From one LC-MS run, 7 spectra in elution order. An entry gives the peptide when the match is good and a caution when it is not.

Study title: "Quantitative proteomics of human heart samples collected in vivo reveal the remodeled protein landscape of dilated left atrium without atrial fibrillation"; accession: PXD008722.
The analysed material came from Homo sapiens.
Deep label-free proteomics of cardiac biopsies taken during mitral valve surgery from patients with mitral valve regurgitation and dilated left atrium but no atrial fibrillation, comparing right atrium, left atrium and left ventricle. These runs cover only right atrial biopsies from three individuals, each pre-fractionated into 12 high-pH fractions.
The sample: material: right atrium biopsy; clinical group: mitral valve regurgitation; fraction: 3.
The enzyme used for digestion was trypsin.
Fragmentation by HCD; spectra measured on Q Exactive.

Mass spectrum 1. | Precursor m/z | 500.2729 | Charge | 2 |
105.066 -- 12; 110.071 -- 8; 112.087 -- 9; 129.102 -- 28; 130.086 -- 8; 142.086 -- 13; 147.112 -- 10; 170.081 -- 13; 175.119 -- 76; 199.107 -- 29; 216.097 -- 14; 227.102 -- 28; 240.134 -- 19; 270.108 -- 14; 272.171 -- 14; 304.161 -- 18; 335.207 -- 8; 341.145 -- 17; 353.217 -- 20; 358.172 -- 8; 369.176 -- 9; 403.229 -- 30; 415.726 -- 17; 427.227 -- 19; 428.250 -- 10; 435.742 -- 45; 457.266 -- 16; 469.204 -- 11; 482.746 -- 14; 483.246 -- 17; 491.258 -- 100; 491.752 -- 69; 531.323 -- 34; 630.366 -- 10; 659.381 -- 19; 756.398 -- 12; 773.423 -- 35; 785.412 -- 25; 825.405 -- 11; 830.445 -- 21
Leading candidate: unidentified

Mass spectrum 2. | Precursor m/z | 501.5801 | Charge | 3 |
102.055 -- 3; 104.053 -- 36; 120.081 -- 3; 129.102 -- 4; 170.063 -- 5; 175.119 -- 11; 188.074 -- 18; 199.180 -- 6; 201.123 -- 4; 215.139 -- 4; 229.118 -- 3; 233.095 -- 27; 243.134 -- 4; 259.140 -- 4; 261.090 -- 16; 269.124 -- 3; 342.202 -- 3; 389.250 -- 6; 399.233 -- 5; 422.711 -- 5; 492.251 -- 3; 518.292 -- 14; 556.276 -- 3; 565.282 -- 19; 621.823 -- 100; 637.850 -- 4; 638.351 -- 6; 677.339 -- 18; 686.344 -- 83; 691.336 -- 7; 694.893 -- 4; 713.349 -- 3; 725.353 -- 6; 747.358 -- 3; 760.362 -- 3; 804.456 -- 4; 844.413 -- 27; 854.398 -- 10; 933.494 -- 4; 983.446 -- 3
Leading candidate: unassigned

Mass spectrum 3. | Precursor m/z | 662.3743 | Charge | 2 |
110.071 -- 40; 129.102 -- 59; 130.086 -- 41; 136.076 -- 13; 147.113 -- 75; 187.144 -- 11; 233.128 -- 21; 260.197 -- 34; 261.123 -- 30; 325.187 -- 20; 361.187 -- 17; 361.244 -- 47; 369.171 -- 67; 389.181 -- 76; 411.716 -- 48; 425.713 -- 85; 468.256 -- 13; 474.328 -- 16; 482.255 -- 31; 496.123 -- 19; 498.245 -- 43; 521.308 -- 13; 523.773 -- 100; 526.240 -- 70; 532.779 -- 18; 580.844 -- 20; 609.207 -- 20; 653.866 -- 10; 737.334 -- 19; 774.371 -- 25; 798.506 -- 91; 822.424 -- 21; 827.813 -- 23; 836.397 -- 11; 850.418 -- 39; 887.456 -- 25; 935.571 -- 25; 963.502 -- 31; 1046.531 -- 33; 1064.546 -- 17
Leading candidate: unassigned

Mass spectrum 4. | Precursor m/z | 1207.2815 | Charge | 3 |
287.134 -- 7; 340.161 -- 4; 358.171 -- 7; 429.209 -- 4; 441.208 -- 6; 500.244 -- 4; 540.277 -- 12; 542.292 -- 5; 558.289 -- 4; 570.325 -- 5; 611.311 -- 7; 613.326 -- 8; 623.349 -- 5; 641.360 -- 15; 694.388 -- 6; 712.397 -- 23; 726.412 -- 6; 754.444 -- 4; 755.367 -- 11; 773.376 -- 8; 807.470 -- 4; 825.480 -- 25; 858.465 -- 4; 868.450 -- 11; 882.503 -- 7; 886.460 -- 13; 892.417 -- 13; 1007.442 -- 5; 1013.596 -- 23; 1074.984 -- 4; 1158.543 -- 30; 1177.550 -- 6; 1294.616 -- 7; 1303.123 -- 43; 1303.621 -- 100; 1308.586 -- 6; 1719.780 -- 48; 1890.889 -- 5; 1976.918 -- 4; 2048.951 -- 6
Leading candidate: unassigned

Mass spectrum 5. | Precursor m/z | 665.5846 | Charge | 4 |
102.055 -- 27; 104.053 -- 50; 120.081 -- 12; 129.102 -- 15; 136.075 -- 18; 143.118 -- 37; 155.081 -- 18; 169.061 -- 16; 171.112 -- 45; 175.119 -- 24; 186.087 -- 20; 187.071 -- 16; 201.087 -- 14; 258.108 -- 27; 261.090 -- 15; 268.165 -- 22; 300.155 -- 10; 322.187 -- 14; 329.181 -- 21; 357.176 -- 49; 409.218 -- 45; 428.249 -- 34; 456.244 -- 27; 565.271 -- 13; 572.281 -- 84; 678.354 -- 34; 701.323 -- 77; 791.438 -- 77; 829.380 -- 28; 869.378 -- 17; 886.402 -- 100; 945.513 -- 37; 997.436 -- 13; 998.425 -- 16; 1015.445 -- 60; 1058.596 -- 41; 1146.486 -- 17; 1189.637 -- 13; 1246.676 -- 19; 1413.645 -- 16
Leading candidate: VAEGVPTTQHLLPGLMEGQEYSFR [secure, 99%]
Peak identities: 102.06 -> immonium E, 104.05 -> immonium M, 120.08 -> immonium F, 136.08 -> immonium Y, 143.12 -> a2, 155.08 -> int. PG, 169.06 -> int. EG-H2O, 171.11 -> b2, 175.12 -> y1, 186.09 -> int. GQ, 187.07 -> int. EG, 201.09 -> int. AE, 258.11 -> int. QE, 261.09 -> int. ME, 268.17 -> int. LPG, 300.16 -> b3, 322.19 -> y2, 329.18 -> a4, 357.18 -> b4, 409.22 -> y3, 428.25 -> a5, 456.24 -> b5, 565.27 -> int. PTTQH, 572.28 -> y4, 678.35 -> int. PTTQHL, 701.32 -> y5, 829.38 -> y6, 869.38 -> y7-NH3, 886.40 -> y7, 997.44 -> y8-H2O, 998.43 -> y8-NH3, 1015.45 -> y8, 1146.49 -> y9, 1246.68 -> b12, 1413.65 -> y12

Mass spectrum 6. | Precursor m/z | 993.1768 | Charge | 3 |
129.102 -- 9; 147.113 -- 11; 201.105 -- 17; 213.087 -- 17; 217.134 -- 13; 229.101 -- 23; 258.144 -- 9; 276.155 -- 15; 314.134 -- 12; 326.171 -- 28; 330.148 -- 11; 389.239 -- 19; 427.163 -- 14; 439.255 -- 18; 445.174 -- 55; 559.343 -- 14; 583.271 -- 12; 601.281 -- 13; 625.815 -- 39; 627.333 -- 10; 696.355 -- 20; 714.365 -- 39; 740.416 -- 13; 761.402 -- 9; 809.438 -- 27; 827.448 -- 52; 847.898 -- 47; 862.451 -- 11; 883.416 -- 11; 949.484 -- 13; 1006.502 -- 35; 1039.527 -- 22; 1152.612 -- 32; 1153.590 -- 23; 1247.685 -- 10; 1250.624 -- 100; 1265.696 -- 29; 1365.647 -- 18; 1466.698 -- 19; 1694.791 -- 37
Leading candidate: no confident match

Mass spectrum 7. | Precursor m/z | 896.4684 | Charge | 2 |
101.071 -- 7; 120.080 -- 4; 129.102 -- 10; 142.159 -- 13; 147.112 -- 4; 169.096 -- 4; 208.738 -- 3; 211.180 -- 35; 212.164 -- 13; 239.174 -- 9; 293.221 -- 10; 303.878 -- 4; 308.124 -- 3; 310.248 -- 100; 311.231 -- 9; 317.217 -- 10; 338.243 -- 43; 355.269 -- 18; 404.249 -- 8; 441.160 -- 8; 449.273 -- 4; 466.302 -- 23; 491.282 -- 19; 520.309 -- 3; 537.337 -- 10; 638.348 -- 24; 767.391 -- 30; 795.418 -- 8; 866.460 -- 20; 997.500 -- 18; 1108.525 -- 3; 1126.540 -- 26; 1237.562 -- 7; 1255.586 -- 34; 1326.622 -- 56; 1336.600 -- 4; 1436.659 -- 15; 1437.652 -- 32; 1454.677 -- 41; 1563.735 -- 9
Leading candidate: none found